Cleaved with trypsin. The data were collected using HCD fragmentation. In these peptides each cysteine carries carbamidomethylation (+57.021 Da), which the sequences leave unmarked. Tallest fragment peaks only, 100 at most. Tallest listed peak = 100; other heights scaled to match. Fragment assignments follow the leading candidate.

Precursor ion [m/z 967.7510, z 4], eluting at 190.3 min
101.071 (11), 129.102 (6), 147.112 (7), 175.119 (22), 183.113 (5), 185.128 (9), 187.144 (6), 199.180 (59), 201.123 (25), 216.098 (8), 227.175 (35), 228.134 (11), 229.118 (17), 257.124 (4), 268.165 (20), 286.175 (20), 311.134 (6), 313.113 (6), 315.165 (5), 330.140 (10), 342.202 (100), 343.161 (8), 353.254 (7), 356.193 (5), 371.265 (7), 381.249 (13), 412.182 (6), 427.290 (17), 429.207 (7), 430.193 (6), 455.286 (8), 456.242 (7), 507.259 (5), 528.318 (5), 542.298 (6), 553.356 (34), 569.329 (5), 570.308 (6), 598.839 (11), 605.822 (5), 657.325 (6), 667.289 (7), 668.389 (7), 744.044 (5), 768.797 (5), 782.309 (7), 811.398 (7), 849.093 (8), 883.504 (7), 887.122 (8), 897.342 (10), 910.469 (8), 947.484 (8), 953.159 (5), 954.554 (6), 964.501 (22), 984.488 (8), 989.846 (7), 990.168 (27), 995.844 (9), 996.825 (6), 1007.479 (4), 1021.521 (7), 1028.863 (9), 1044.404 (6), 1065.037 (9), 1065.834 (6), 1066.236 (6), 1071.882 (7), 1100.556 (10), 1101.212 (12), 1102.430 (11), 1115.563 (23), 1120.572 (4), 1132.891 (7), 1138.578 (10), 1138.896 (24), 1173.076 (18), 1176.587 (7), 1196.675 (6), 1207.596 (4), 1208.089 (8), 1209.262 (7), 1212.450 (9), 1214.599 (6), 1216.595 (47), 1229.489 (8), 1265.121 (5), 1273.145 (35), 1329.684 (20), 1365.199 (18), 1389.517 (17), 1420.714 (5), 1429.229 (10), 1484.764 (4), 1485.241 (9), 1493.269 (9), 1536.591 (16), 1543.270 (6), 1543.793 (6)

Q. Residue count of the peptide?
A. The peptide is 34 residues long.

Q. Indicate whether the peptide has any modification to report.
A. No, there is none to report.

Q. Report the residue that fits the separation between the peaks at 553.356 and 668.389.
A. Difference 115.033, in line with aspartate (D) (residue mass 115.027).

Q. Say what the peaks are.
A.
342.202 → b3
199.180 → a2
1216.595 → y21++
227.175 → b2
1273.145 → y22++
553.356 → y4
201.123 → internal LS
1115.563 → y19++
175.119 → y1
964.501 → y16++
1329.684 → y23++
1365.199 → y24++
1173.076 → y20++
427.290 → a4
229.118 → internal LD
228.134 → internal IN
598.839 → y10++
101.071 → Imm-Q
1429.229 → y25++
330.140 → internal NSQ
1100.556 → y29+++
1138.578 → y30+++
1028.863 → y27+++
1065.037 → y18++
995.844 → y26+++
849.093 → y22+++
216.098 → internal SQ
455.286 → b4
343.161 → internal DIN
910.469 → y24+++
1208.089 → y21-NH3++
429.207 → internal NSQV
668.389 → y5
811.398 → y21+++
456.242 → internal LDIN
1021.521 → y17++
430.193 → internal DINS
954.554 → y8
1214.599 → y32+++
1196.675 → y10
542.298 → y9++
315.165 → internal INS
1420.714 → y25-NH3++
744.044 → y19+++
569.329 → b5
953.159 → y25+++
356.193 → internal QVQ
183.113 → internal LS-H2O
1207.596 → y21-H2O++
1484.764 → y26-NH3++
257.124 → internal QQ

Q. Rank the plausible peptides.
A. ILDINSQVQQALLSDTSNPAYREDIEASKDHLKR
Match probability: 0.99
Apparently also in the isolation window: LATIFCQGFDDCSCIK (2+), giving y1 147.112, b2 185.128, b3 286.175, y4 507.259, y5 667.289, y7 897.342, y10 1229.489, y11 1389.517, y12 1536.591